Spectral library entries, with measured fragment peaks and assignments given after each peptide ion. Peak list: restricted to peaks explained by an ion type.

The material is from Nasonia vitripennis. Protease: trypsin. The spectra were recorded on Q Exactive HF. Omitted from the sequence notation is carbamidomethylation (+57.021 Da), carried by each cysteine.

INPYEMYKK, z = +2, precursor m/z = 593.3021
(84.045 77) = imm E-H2O
(84.081 210) = imm K-NH3
(86.097 999) = imm L/I
(87.056 46) = imm N
(102.055 68) = imm E
(129.102 506) = y1-H2O
(130.086 111) = y1-NH3
(136.075 156) = imm Y
(147.113 222) = y1
(200.139 137) = a2
(211.107 197) = b2-NH3
(228.134 364) = b2
(233.129 129) = internal-PY-CO
(261.123 90) = internal-PY
(275.207 69) = y2
(292.164 48) = internal-YK
(390.165 108) = internal-PYE
(424.152 29) = internal-YEM
(438.272 47) = y3
(470.732 36) = y7-H2O++
(479.738 452) = y7++
(521.205 95) = internal-PYEM
(528.247 53) = y8-NH3++
(536.760 77) = y8++
(569.312 74) = y4
(680.336 27) = y5-H2O
(698.351 105) = y5
(812.365 85) = internal-PYEMYK
(861.416 126) = y6
(958.468 603) = y7
(1072.511 41) = y8
Estimated probability: 99%

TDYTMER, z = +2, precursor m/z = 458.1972
(74.061 525) = a1
(84.045 112) = imm E-H2O
(102.055 56) = imm E
(104.053 198) = imm M
(112.087 31) = imm R-NH3
(136.076 999) = imm Y
(158.092 88) = y1-NH3
(175.119 557) = y1
(189.087 513) = a2
(217.082 637) = b2
(237.123 55) = internal-YT-CO
(265.117 32) = internal-YT
(287.134 63) = y2-NH3
(304.160 87) = y2
(350.160 33) = y5++
(362.133 31) = b3-H2O
(418.174 54) = y3-NH3
(435.200 326) = y3
(449.191 56) = parent-H2O++
(536.249 705) = y4
(681.298 60) = y5-H2O
(682.292 32) = y5-NH3
(699.310 714) = y5
(814.335 72) = y6
Estimated probability: 99%

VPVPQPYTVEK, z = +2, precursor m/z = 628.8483
(101.071 77) = imm Q
(102.055 56) = imm E
(129.102 201) = y1-H2O
(130.087 49) = y1-NH3
(136.076 275) = imm Y
(147.113 145) = y1
(169.133 494) = a2
(197.128 999) = b2
(226.118 332) = internal-PQ
(258.144 56) = y2-H2O
(276.155 64) = y2
(296.197 234) = b3
(325.185 31) = internal-VPQ
(472.740 34) = y8-NH3++
(476.269 42) = y4
(481.252 536) = y8++
(521.309 32) = b5
(530.785 38) = y9++
(579.311 32) = y10++
(587.283 35) = internal-PQPYT
(590.277 46) = internal-PYTVE
(718.378 34) = y6-H2O
(736.387 579) = y6
(943.478 34) = y8-H2O
(961.497 987) = y8
(1060.568 150) = y9
(1157.611 33) = y10
Estimated probability: 99%

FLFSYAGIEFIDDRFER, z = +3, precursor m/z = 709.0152
(175.118 153) = y1
(207.112 65) = internal-FS-CO
(215.138 38) = internal-IE-CO
(233.164 843) = a2
(235.107 67) = internal-FS
(243.133 24) = internal-IE
(261.159 393) = b2
(361.681 59) = y5++
(549.267 74) = y8++
(607.332 130) = y4
(670.325 49) = y10++
(698.846 265) = y11++
(722.348 119) = y5
(734.365 265) = y12++
(815.892 323) = y13++
(820.368 41) = y6-NH3
(859.409 488) = y14++
(923.935 40) = y15-H2O++
(924.426 73) = y15-NH3++
(932.945 999) = y15++
(989.478 90) = y16++
(1080.507 63) = y8-NH3
(1209.547 59) = y9-NH3
(1379.657 24) = y11-NH3
Estimated probability: 99%

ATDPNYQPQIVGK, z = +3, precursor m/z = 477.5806
(101.071 217) = imm Q
(129.102 569) = y1-H2O
(130.086 80) = y1-NH3
(136.075 999) = imm Y
(145.097 163) = a2
(147.112 198) = y1
(155.081 175) = b2-H2O
(173.092 126) = b2
(204.134 225) = y2
(270.109 120) = b3-H2O
(303.203 215) = y3
(321.202 181) = y6++
(327.130 103) = internal-DPN
(339.202 251) = internal-PQI
(375.165 102) = internal-PNY
(438.273 105) = internal-PQIV
(499.215 214) = b5
(641.397 766) = y6
(644.271 60) = b6-H2O
(662.270 117) = b6
(752.425 131) = y7-NH3
Estimated probability: 99%

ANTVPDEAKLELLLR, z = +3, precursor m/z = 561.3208
(169.061 98) = b2-NH3
(175.119 198) = y1
(186.087 235) = b2
(269.123 236) = b3-H2O
(287.135 168) = b3
(288.203 111) = y2
(342.129 121) = internal-PDE
(368.190 67) = b4-H2O
(413.164 115) = internal-PDEA
(514.370 90) = y4
(600.351 130) = y10++
(643.413 139) = y5
(648.878 999) = y11++
(698.412 83) = y12++
(756.497 273) = y6
(884.593 113) = y7
(955.629 92) = y8
(1199.693 56) = y10
(1296.756 78) = y11
Estimated probability: 99%